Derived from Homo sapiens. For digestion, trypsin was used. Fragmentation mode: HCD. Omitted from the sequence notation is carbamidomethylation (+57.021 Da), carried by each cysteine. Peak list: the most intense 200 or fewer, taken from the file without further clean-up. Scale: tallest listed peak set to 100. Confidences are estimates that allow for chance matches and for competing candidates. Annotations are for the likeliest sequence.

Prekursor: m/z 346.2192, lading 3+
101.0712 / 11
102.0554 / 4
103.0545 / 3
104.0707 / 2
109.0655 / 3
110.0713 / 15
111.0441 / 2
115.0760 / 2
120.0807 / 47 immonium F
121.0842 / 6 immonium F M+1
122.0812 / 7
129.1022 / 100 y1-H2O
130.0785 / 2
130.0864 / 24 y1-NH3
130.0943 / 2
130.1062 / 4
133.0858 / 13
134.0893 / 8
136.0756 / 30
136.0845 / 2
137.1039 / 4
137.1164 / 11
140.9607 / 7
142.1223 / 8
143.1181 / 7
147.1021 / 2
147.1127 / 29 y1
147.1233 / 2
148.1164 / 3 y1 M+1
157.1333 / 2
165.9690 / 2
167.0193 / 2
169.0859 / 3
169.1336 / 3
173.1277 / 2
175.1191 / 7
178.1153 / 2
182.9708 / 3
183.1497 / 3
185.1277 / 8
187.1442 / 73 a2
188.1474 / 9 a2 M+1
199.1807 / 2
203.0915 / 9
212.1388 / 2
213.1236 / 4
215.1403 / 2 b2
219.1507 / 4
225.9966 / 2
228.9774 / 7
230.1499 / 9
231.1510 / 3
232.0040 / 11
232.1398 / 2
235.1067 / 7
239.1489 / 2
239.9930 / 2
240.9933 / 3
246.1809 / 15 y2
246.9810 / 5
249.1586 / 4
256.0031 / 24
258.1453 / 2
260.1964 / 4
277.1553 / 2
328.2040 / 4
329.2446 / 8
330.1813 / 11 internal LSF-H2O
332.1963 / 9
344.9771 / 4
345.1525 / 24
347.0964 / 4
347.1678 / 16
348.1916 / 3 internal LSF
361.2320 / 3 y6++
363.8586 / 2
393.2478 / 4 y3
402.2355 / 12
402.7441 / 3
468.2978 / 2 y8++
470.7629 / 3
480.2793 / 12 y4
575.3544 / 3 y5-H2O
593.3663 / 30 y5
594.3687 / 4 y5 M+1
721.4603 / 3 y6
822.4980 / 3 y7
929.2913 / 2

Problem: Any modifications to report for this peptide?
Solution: No, none.

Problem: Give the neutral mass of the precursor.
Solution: Computed: 1035.636 Da. Method: (m/z − 1.00728) × 3.

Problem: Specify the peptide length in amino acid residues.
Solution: 9 amino acid residues.

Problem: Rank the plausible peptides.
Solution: {"TITKLSFVK": 0.99}